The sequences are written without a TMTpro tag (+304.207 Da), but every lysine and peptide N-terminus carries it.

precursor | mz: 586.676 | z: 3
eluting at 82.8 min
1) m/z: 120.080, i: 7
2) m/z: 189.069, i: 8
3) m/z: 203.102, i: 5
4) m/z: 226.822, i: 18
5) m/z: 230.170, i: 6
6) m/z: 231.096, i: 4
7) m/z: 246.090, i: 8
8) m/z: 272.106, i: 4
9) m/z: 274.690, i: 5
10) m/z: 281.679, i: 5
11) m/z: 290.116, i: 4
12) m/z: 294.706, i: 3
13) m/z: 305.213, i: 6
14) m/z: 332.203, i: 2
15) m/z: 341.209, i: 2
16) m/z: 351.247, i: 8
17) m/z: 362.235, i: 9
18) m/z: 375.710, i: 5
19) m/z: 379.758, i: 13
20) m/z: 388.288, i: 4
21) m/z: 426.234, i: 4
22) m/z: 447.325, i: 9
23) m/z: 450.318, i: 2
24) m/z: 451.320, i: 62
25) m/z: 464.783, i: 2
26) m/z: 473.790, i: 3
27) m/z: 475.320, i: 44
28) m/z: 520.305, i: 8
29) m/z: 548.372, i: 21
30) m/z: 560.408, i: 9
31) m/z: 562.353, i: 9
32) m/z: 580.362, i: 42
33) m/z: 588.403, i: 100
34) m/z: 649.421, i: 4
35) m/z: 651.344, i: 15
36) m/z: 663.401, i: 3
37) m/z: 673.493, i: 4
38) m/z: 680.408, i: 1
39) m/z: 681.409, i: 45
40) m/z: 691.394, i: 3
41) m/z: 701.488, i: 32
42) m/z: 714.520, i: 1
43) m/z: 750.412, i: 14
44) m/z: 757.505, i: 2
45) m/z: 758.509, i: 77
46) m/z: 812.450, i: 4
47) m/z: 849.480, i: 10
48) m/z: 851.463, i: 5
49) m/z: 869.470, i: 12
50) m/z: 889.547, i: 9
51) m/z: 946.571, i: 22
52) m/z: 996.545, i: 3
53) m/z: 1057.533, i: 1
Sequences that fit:
  GLLIGMGMTEK | very strong
Share of listed intensity explained: 78%
Precursor neutral mass: 1757.006 Da
Residues the ladder does not order: none
Ion assignments: 451.320 = y1, 580.362 = y2, 681.409 = y3, 341.209 = y3^2, 812.450 = y4, 869.470 = y5, 1057.533 = y7, 362.235 = b1, 475.320 = b2, 588.403 = b3, 701.488 = b4, 758.509 = b5, 889.547 = b6, 946.571 = b7, 562.353 = y2-H2O, 281.679 = y2-H2O^2, 663.401 = y3-H2O, 332.203 = y3-H2O^2, 851.463 = y5-H2O, 426.234 = y5-H2O^2, 447.325 = a2, 560.408 = a3, 673.493 = a4, 189.069 = GM internal, 203.102 = TE-CO internal, 231.096 = TE internal, 246.090 = GMG internal, 272.106 = GMT-H2O internal, 290.116 = GMT internal, 305.213 = whole tag

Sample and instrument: Peptides were produced with trypsin as the protease. The experiment used Orbitrap Fusion Lumos as its mass spectrometer.